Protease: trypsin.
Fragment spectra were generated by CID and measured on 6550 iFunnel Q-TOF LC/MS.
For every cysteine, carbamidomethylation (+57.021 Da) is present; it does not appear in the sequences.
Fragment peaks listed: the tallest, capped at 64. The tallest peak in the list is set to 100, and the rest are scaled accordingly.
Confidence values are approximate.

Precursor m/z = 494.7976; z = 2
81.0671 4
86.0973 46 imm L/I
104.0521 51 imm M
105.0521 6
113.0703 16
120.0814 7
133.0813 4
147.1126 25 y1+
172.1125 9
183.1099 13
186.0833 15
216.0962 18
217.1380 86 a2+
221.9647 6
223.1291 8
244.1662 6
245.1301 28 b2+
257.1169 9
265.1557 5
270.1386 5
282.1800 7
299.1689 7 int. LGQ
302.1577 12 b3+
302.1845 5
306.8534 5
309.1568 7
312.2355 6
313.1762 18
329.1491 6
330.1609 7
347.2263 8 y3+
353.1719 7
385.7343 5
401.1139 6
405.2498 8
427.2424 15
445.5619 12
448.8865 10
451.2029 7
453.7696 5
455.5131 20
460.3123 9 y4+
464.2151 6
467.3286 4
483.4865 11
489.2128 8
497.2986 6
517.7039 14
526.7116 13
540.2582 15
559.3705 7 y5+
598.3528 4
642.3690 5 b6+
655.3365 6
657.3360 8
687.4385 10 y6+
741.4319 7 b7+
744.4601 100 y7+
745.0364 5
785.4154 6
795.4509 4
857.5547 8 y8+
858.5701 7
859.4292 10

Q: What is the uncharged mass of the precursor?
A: That works out to 987.581 Da: (m/z − 1.00728) × 2.

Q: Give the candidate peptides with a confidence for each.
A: MLGQVLVTK
Certainty: 99%

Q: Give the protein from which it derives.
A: Succinate--CoA ligase [ADP-forming] subunit beta, mitochondrial (L484_005931, W9R0G6, Morus notabilis), residues 111 to 119.

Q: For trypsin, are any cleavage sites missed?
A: None were missed.

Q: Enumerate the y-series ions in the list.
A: y1, y3, y4, y5, y6, y7 and y8.

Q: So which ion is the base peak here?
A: That peak, m/z 744.4601, is y7+: the last 7 residues (GQVLVTK), charge 1+.